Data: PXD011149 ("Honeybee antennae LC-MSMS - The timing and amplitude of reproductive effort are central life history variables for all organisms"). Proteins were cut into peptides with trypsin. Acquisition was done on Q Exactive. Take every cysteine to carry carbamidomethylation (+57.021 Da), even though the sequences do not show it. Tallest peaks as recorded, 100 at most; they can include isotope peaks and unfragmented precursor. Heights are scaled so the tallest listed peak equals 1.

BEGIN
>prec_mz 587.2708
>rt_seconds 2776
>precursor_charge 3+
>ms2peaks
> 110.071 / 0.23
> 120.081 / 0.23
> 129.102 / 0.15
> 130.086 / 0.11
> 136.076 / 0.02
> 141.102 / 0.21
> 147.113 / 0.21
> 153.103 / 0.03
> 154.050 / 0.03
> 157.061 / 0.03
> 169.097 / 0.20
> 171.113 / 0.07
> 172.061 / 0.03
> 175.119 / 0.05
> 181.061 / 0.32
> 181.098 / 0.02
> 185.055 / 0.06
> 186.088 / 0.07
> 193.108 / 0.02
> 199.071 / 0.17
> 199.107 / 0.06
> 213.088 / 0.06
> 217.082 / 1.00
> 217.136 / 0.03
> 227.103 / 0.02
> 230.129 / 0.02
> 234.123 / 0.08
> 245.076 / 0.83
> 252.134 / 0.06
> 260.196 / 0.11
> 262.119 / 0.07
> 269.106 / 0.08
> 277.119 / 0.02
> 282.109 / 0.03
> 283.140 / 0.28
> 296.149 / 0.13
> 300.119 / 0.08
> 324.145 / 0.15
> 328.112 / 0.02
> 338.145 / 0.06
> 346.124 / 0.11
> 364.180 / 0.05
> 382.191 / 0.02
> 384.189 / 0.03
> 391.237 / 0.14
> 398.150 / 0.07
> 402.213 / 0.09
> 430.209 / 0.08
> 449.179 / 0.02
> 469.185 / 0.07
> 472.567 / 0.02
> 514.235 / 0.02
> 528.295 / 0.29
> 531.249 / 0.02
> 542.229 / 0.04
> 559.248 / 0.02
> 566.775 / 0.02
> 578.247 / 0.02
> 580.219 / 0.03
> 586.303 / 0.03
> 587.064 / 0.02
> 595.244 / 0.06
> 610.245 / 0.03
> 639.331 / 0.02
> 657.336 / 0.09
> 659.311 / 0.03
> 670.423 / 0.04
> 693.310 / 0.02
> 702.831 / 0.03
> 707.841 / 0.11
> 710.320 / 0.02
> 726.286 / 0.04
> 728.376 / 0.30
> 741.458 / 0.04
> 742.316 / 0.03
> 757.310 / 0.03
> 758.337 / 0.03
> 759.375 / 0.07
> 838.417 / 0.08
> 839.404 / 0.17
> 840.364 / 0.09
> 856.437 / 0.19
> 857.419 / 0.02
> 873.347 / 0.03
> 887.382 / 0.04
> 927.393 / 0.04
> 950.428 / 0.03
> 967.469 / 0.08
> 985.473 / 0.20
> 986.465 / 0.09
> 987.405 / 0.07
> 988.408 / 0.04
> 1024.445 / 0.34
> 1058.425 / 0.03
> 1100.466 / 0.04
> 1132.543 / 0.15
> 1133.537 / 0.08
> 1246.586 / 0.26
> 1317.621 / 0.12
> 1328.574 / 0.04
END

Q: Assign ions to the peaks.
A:
147.113	y1 +K
260.196	y2 +I
391.237	y3 +M
528.295	y4 +H
657.336	y5 +E
728.376	y6 +A
856.437	y7 +Q
985.473	y8 +E
1132.543	y9 +F
566.775	y9++
1246.586	y10 +N
1317.621	y11 +A
659.311	y11++
707.841	y12++ +P
245.076	b2 +DE
346.124	b3 +T
129.102	y1-H2O
130.086	y1-NH3
639.331	y5-H2O
838.417	y7-H2O
839.404	y7-NH3
967.469	y8-H2O
328.112	b3-H2O
610.245	b6-H2O
757.310	b7-H2O
217.082	a2
141.102	internal-PA-CO
169.097	internal-PA
171.113	internal-TP-CO
181.098	internal-TP-H2O
186.088	internal-AN
199.107	internal-TP
234.123	internal-NF-CO
262.119	internal-NF
269.106	internal-HM
277.119	internal-FE
283.140	internal-PAN
338.145	internal-AEH
382.191	internal-HMI
384.189	internal-TPAN
398.150	internal-EHM
430.209	internal-PANF
469.185	internal-AEHM
559.248	internal-PANFE
110.071	immonium H
120.081	immonium F
1133.537	y9 iso1

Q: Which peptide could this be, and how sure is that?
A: DETPANFEQAEHMIK
ID confidence: 99%
Runners-up: none

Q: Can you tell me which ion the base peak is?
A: Ion a2 is the peak at m/z 217.082: the first 2 residues (DE), charge 1+, minus CO.

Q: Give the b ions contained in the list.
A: b2 and b3.